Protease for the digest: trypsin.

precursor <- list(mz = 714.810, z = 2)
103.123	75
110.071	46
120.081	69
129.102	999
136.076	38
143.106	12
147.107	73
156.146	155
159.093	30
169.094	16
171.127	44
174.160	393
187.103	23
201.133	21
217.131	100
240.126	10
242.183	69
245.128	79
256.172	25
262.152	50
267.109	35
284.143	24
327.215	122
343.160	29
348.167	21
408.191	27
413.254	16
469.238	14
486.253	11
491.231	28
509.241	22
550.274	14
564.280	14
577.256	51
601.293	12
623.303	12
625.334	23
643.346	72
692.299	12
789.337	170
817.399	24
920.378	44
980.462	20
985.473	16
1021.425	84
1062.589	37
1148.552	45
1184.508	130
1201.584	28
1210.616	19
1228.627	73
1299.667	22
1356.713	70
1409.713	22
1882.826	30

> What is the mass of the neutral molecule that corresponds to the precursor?
1427.605 Da, from (m/z − 1.00728) × 2.

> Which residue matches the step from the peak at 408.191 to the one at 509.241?
The gap amounts to 101.050; the matching residue is threonine (T) at residue mass 101.048.

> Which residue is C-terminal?
It is arginine (R).

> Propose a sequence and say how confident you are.
1. PFYTMPDAEDSR [near certain]

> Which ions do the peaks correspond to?
120.081: imm. F, 136.076: imm. Y, 217.131: a(2), 245.128: b(2), 262.152: y(2), 408.191: b(3), 491.231: b(4)-H2O, 509.241: b(4), 577.256: y(5), 789.337: y(7), 920.378: y(8), 1021.425: y(9)

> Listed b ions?
b2, b3 and b4.